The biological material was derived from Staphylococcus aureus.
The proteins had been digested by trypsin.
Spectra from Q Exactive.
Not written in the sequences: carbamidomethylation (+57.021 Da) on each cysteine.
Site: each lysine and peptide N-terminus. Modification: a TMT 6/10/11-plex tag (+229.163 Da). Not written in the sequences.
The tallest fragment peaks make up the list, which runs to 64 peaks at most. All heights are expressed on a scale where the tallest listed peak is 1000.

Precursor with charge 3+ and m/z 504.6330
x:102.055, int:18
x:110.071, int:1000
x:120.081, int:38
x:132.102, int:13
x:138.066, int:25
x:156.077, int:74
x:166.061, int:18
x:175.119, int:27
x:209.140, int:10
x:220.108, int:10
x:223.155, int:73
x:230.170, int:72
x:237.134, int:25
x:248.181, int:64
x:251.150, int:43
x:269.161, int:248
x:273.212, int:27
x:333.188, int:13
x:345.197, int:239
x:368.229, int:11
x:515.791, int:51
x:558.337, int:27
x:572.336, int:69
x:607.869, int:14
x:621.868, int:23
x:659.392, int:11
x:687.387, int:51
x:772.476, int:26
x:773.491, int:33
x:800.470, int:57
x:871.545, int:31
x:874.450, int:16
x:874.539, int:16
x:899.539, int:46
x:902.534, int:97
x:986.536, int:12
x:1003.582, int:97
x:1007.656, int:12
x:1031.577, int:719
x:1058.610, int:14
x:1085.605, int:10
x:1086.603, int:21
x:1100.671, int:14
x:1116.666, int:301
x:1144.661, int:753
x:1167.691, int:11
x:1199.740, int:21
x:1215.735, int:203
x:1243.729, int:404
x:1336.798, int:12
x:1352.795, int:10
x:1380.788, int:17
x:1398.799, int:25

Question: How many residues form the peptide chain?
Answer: 9 amino acid residues.

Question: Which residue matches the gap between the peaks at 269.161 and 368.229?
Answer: Delta = 99.068; match: valine (V) (residue mass 99.068).

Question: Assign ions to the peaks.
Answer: 132.10 (y1 +I), 269.16 (y2 +H), 368.23 (y3 +V), 1167.69 (y8), 345.20 (b1 +N(deam)), 773.49 (b3 +AK), 902.53 (b4 +E), 1031.58 (b5 +E), 1144.66 (b6 +L), 1243.73 (b7 +V), 1380.79 (b8 +H), 251.15 (y2-H2O), 874.54 (a4), 1003.58 (a5), 1116.67 (a6), 1215.74 (a7), 1352.80 (a8), 209.14 (internal VH-CO), 237.13 (internal VH), 687.39 (internal AKEE), 102.06 (imm(E)), 110.07 (imm(H)), 230.17 (cleaved tag)

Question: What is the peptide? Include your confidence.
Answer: N(deam)AKEELVHI (high)

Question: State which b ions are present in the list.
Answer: b1, b3, b4, b5, b6, b7 and b8.

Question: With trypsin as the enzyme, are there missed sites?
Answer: Total missed: 1 (after K3).

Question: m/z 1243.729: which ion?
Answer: Identity of m/z 1243.729: b7 - the first 7 residues (NAKEELV), charge 1+.